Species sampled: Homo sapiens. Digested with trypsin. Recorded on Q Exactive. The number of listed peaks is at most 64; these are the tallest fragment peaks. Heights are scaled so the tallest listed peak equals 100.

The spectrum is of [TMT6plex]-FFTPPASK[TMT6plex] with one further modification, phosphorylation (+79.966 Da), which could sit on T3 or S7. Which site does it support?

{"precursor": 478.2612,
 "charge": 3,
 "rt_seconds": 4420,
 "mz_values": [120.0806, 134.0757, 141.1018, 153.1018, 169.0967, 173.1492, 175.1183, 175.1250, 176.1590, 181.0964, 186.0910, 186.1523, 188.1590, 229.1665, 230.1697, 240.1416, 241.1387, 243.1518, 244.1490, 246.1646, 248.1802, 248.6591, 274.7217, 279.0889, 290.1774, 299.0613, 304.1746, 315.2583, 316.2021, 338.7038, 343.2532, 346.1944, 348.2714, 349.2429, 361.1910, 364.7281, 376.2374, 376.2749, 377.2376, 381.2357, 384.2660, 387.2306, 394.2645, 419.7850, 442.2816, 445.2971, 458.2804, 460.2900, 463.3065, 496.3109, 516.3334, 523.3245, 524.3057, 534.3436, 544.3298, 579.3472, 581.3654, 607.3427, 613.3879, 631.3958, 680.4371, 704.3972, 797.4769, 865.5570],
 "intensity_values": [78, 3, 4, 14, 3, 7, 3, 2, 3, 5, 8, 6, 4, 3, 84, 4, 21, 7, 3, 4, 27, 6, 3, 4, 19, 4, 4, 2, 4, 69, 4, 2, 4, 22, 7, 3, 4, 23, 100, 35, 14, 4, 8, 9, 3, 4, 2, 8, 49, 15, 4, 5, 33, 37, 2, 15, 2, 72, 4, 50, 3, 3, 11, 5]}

Agreement with y2+ at 463.3065, y3+ at 534.3436 and y4+ at 631.3958 is found for T3 but not for S7. Site = T3; peptide = [TMT6plex]-FFT[Phospho]PPASK[TMT6plex].

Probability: 99%
Annotated peaks: 120.0806 imm(F), 141.1018 internal-PA-CO, 169.0967 internal-PA, 230.1697 tag ion, 316.2021 y4++, 349.2429 a1+, 364.7281 y5++, 376.2749 y1+, 377.2376 b1+, 445.2971 y2-H2O+, 463.3065 y2+, 496.3109 a2+, 516.3334 y3-H2O+, 524.3057 b2+, 534.3436 y3+, 607.3427 b3-H3PO4+, 613.3879 y4-H2O+, 631.3958 y4+, 704.3972 b4-H3PO4+